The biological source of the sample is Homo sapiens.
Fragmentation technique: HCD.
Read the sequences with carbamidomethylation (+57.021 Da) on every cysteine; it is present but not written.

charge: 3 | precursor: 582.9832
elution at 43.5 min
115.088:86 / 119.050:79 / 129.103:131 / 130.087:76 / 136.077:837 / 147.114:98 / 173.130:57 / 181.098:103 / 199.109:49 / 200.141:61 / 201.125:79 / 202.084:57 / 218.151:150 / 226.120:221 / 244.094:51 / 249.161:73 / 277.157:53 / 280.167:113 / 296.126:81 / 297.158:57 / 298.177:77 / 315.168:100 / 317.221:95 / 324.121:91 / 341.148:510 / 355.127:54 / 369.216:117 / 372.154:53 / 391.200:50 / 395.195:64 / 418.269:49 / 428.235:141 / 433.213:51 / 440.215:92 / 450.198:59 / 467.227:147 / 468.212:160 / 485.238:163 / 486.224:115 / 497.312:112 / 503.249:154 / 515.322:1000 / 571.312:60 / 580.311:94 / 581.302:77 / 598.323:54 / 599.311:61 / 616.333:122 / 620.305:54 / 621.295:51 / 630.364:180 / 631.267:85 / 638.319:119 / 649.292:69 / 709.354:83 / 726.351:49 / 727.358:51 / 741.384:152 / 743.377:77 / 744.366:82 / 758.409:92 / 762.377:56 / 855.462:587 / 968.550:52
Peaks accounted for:
| m/z | ion |
|---|---|
| 129.10 | y1-H2O |
| 130.09 | y1-NH3 |
| 136.08 | imm(Y) |
| 147.11 | y1 |
| 173.13 | a2 |
| 181.10 | internal PT-H2O |
| 199.11 | internal PT |
| 200.14 | y2-H2O |
| 201.13 | b2 |
| 202.08 | internal SN |
| 218.15 | y2 |
| 226.12 | internal PQ |
| 244.09 | internal QD |
| 249.16 | y5-H2O++ |
| 277.16 | internal LY |
| 280.17 | internal PTV-H2O |
| 297.16 | internal SNL-H2O |
| 298.18 | internal PTV |
| 315.17 | internal SNL |
| 317.22 | y3 |
| 341.15 | internal PQD |
| 369.22 | internal PTVA |
| 391.20 | internal NLY |
| 418.27 | y4 |
| 428.24 | y8++ |
| 485.24 | b5-H2O |
| 486.22 | b5-NH3 |
| 497.31 | y5-H2O |
| 503.25 | b5 |
| 515.32 | y5 |
| 598.32 | b6-H2O |
| 599.31 | b6-NH3 |
| 616.33 | b6 |
| 638.32 | internal PQDPTV |
| 741.38 | y7-NH3 |
| 758.41 | y7 |
| 762.38 | b7-NH3 |
| 855.46 | y8 |
| 968.55 | y9 |
Possible identities: {"ISTSNLYLPQDPTVAK": "99%"}
PTMs: none
Elemental formula: C78H127N19O26
Calculated mass: 1745.9200 Da
Explained intensity: 75%
Protein match: Serine/threonine-protein kinase PAK 6 (PAK6, Q9NQU5)
Location: 359-374
Organism: Homo sapiens
Measured neutral mass: 1745.928 Da